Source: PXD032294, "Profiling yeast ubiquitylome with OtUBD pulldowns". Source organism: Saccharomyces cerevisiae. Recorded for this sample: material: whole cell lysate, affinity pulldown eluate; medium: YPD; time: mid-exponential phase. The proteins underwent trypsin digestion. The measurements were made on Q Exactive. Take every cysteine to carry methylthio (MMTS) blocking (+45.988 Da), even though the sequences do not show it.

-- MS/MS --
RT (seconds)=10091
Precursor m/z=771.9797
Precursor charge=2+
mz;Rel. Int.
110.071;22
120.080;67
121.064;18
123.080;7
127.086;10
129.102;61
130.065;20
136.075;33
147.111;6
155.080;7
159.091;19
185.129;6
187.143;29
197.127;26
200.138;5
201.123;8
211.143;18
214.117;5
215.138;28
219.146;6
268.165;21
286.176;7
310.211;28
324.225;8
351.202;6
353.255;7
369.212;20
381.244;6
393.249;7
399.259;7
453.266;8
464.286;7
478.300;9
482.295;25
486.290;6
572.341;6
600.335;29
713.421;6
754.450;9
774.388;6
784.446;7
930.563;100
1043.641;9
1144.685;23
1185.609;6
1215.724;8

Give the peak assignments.
147.111 = y1 | 478.300 = y4 | 930.563 = y8 | 1043.641 = y9 | 1144.685 = y10 | 1215.724 = y11 | 215.138 = b2 | 399.259 = b4 | 129.102 = y1-H2O | 200.138 = y2-H2O | 201.123 = y2-NH3 | 197.127 = b2-H2O | 310.211 = b3-H2O | 381.244 = b4-H2O | 482.295 = b5-H2O | 187.143 = a2 | 185.129 = internal LA | 211.143 = internal IP | 268.165 = internal TLA-H2O | 286.176 = internal TLA | 324.225 = internal IPL | 453.266 = internal PLIE | 600.335 = internal PLIEF | 713.421 = internal PLIEFI | 120.080 = imm(F)

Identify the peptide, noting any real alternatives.
LTLATIPLIEFIAK
Assignment confidence: 0.99

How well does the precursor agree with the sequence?
The expected m/z is 771.9789, making the error +1.0 ppm.

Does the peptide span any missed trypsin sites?
Count: 0.